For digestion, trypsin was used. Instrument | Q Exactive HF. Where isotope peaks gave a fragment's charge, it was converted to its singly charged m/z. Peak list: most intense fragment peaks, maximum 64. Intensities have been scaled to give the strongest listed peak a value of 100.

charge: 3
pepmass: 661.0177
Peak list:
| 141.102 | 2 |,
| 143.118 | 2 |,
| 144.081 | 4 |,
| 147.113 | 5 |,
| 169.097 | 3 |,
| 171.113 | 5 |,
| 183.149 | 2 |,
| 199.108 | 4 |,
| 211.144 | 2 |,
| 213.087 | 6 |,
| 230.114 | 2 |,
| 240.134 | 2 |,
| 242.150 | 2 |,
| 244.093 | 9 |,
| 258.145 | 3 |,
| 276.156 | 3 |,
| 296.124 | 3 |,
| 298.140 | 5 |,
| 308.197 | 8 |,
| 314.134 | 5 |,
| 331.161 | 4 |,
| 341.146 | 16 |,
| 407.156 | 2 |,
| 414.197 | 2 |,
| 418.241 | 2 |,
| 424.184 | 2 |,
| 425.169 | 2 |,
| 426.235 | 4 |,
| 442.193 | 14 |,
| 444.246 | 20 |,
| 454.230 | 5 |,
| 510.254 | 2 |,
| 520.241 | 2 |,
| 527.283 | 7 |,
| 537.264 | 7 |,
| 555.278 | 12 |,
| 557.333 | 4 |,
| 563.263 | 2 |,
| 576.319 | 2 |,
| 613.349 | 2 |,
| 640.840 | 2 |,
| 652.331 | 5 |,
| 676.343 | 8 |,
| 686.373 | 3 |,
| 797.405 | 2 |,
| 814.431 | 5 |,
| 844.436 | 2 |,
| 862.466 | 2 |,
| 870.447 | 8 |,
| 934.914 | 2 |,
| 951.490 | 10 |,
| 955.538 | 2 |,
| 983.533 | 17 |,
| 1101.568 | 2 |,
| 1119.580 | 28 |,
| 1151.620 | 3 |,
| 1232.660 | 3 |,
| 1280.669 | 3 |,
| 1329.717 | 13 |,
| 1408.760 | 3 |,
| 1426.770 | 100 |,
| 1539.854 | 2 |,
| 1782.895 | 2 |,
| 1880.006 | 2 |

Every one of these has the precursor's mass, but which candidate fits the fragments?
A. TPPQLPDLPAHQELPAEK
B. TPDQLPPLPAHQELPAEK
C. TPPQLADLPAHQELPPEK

B, sequence TPDQLPPLPAHQELPAEK. Matching b and y ions: 12 for A, 19 for B and 4 for C.

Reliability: confident
Fragment matches: 141.102 PA-CO internal, 147.113 y(1), 169.097 PA internal, 171.113 a(2), 183.149 LP-CO internal, 199.108 b(2), 211.144 LP internal, 213.087 PD internal, 242.150 QL internal, 244.093 DQ internal, 258.145 y(2)-H2O, 276.156 y(2), 296.124 b(3)-H2O, 298.140 PAE internal, 308.197 LPP internal, 314.134 b(3), 341.146 PDQ internal, 414.197 a(4), 424.184 b(4)-H2O, 425.169 b(4)-NH3, 426.235 y(4)-H2O, 442.193 b(4), 444.246 y(4), 454.230 PDQL internal, 527.283 a(5), 537.264 b(5)-H2O, 555.278 b(5), 557.333 y(5), 613.349 PPLPAH internal, 652.331 b(6), 676.343 PAHQEL internal, 686.373 y(6), 797.405 y(7)-NH3, 814.431 y(7), 844.436 b(16)-H2O(2+), 862.466 b(8), 951.490 y(8), 1101.568 y(10)-H2O, 1119.580 y(10), 1232.660 y(11), 1329.717 y(12), 1408.760 y(13)-H2O, 1426.770 y(13), 1539.854 y(14), 1880.006 y(17)